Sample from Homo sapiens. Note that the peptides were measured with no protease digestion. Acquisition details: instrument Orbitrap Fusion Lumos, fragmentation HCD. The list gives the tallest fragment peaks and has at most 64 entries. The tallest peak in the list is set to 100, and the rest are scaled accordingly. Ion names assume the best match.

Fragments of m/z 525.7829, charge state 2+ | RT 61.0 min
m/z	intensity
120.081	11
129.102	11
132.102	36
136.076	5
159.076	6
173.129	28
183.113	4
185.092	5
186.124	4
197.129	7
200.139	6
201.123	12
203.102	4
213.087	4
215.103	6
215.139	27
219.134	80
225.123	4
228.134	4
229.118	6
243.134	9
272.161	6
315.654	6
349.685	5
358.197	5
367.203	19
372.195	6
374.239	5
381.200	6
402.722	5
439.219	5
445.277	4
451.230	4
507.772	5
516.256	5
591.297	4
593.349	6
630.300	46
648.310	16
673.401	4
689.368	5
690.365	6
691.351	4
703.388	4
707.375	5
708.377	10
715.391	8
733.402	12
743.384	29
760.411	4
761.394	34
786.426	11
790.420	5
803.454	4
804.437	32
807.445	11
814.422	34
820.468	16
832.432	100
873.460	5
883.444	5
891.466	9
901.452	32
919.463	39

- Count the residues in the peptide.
  Residue count: 9.

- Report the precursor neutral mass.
  The value is 1049.551 Da, the product of (m/z − 1.00728) and 2.

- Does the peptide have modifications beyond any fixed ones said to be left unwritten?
  No.

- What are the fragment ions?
  - 132.102: y1
- 219.134: y2
- 673.401: y6
- 820.468: y7
- 648.310: b5
- 761.394: b6
- 381.200: b6 2+
- 832.432: b7
- 919.463: b8
- 201.123: y2-H2O
- 272.161: y3-H2O
- 213.087: b2-H2O
- 516.256: b4-H2O
- 630.300: b5-H2O
- 315.654: b5-H2O 2+
- 743.384: b6-H2O
- 372.195: b6-H2O 2+
- 814.422: b7-H2O
- 901.452: b8-H2O
- 451.230: b8-H2O 2+
- 203.102: a2
- 733.402: a6
- 804.437: a7
- 891.466: a8
- 159.076: internal AS
- 200.139: internal NL-CO
- 228.134: internal NL
- 120.081: F immonium

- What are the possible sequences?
  ETFRNLASI
How sure: 99%
Other possibilities: none

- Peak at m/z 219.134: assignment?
  The signal at m/z 219.134 corresponds to y2, namely the last 2 residues (SI), charge 1+.

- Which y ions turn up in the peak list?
  y1, y2, y6 and y7.

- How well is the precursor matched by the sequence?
  Calc. m/z 525.7826, error +0.7 ppm.

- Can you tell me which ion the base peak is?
  For m/z 832.432, the assignment is b7: the first 7 residues (ETFRNLA), charge 1+.